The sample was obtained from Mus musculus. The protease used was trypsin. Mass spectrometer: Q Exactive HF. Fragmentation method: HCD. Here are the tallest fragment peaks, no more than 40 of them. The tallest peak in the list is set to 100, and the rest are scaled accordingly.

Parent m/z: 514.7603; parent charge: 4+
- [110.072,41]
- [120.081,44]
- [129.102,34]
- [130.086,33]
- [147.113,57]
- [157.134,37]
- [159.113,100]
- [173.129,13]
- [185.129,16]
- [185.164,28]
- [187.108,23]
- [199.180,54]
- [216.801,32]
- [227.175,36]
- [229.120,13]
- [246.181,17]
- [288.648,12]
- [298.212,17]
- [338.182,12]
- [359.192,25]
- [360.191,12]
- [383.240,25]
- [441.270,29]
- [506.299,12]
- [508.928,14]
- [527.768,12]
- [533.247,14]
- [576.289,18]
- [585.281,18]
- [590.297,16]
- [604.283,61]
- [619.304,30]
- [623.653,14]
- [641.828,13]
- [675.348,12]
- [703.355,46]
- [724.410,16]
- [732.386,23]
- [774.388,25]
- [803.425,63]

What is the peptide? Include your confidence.
DNRFAVALDSDQNNIHVK 0.99

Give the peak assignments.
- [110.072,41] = imm(H)
- [120.081,44] = imm(F)
- [129.102,34] = y1-H2O
- [130.086,33] = y1-NH3
- [147.113,57] = y1
- [157.134,37] = n/a
- [159.113,100] = n/a
- [173.129,13] = n/a
- [185.129,16] = n/a
- [185.164,28] = n/a
- [187.108,23] = n/a
- [199.180,54] = n/a
- [216.801,32] = n/a
- [227.175,36] = n/a
- [229.120,13] = n/a
- [246.181,17] = y2
- [288.648,12] = n/a
- [298.212,17] = n/a
- [338.182,12] = n/a
- [359.192,25] = n/a
- [360.191,12] = n/a
- [383.240,25] = y3
- [441.270,29] = n/a
- [506.299,12] = n/a
- [508.928,14] = n/a
- [527.768,12] = y9++
- [533.247,14] = b4
- [576.289,18] = a5
- [585.281,18] = y10++
- [590.297,16] = n/a
- [604.283,61] = b5
- [619.304,30] = n/a
- [623.653,14] = n/a
- [641.828,13] = y11++
- [675.348,12] = n/a
- [703.355,46] = b6
- [724.410,16] = y6
- [732.386,23] = n/a
- [774.388,25] = b7
- [803.425,63] = n/a
Likely co-fragmented peptide: LLALGDSGVGK/2 at m/z 515.30, with 227.175: b2, 298.212: b3, 619.304: y7, 732.386: y8, 803.425: y9